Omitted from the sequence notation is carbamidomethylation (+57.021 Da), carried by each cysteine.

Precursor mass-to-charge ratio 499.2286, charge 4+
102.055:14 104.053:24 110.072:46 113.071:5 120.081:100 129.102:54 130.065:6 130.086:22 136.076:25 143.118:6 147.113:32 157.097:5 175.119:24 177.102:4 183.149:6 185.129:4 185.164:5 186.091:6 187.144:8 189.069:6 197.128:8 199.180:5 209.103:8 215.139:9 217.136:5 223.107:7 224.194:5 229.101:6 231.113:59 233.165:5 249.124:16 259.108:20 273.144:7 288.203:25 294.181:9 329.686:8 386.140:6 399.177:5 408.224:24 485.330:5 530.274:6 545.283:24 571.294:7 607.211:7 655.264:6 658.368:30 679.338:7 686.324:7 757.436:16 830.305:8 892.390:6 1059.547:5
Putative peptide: EFGMAHMMNGMVLHGGFK 0.90
Modified residues: none
Chemical formula: C87H132N24O22S4
Calculated monoisotopic mass: 1992.8831 Da
Error: +1.1 ppm
Matched intensity: 62%
Bonds covered: 7 of 17
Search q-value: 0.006
Order taken from the database: E1-M8, N9-M11
Matched peaks:
a1: 102.055
immonium M: 104.053
immonium H: 110.072
immonium F: 120.081
y1-H2O: 129.102
y1-NH3: 130.086
y1: 147.113
internal GM: 189.069
internal AH: 209.103
a2: 249.124
b2-H2O: 259.108
y5²⁺: 273.144
y2: 294.181
y6²⁺: 329.686
internal HGGF: 399.177
y4: 408.224
y10²⁺: 530.274
y5: 545.283
b6-H2O: 655.264
y6: 658.368
y7: 757.436
y10: 1059.547

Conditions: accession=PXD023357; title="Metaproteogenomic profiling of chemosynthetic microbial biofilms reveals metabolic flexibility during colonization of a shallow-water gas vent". Sample conditions: organism: microbial mat metagenome (Epsilon- and Gammaproteobacteria); material: filamentous microbial biofilm; setting: shallow-water marine gas vent, about 3 m depth; extract: total protein, Laemmli buffer and urea, in-gel trypsin digest; method: label-free nanoLC-MS/MS, C18, Q Exactive HF, data-dependent acquisition. The digestion used trypsin.